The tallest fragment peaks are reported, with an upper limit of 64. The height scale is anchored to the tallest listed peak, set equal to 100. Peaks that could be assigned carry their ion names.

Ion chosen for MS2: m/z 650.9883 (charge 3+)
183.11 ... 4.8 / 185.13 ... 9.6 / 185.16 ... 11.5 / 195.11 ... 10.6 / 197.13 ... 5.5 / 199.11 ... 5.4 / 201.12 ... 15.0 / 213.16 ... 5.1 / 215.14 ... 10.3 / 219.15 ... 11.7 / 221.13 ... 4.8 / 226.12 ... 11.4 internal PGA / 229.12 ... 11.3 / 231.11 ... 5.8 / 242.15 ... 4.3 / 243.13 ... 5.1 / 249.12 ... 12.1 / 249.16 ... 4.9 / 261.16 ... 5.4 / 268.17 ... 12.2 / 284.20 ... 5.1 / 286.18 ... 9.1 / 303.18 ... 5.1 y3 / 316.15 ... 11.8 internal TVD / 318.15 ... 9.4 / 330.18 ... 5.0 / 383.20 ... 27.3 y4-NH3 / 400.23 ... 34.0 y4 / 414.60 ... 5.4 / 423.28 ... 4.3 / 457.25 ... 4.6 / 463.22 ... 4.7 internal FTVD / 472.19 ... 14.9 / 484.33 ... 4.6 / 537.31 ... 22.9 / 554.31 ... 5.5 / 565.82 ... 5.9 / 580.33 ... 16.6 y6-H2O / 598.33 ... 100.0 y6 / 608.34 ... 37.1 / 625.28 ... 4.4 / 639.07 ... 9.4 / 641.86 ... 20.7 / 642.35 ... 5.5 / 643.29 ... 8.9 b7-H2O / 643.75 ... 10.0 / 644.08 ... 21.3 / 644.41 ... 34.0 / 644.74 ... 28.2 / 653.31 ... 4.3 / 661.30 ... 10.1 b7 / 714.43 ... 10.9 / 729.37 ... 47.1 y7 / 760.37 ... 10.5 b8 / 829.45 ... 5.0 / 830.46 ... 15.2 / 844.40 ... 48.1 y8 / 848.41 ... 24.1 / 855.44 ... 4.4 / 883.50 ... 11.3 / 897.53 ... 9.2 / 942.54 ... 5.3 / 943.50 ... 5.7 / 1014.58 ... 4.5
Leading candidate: AAGC(cam)STLVFTVDMPTPGAR
P(correct): 0.90
Molecular formula: C83H135N23O27S2 | Calculated mass: 1949.9339 Da | Bonds covered: 7 of 18 | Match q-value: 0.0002 | Neutral mass: 1949.943 Da | Order not shown by the fragments: A1-L7, F9-V11, P14-T15, G17-R19

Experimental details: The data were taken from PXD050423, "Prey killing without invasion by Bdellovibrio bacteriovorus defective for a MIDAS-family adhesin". Experimental condition: organism: Escherichia coli prey with Bdellovibrio bacteriovorus predator; strain: B. bacteriovorus HD100 Δbd0875 on E. coli S17-1; material: empty bdelloplasts enriched by Percoll gradient; genotype: predator deletion of bd0875 (MIDAS adhesin). Peptides were produced with trypsin as the protease. Note that the data were acquired on Q Exactive with HCD fragmentation.